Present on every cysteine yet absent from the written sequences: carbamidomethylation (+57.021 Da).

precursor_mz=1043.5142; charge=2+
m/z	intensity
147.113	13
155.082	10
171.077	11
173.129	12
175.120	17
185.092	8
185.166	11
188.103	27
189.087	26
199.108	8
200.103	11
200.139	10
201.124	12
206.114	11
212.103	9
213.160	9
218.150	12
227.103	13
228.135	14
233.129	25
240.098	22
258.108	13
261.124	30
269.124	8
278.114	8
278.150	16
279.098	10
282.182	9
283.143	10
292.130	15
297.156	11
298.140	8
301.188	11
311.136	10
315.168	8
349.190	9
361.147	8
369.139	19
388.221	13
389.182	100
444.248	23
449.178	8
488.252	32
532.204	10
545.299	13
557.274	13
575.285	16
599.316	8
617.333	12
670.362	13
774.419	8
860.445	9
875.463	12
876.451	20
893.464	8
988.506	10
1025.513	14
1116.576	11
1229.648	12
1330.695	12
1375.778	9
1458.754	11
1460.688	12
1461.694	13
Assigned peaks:
y1+ +R	175.120
y7+	860.445
y8+ +Q	988.506
y10+ +LQ	1229.648
y11+ +T	1330.695
y12+ +Q	1458.754
b2+ +EQ	258.108
b2-H2O+	240.098
b3-H2O+	369.139
Proposed peptides: {"EQELQQTLQQEQSVLER": "fairly high"}
Formula: C86H144N26O34
Calculated monoisotopic mass: 2085.0338 Da
Cleavages seen: 7 of 16
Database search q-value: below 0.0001
Protein's organism: Felis catus
Residues whose order the peaks leave open: E1-Q2, E3-Q5, L8-Q9, E11-E16

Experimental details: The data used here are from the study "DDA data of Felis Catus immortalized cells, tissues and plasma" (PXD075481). The biological material was derived from Felis catus. Recorded for this sample: material: brain tissue; health: healthy. For digestion, trypsin was used. Fragmentation was carried out by HCD, with Q Exactive HF as the instrument.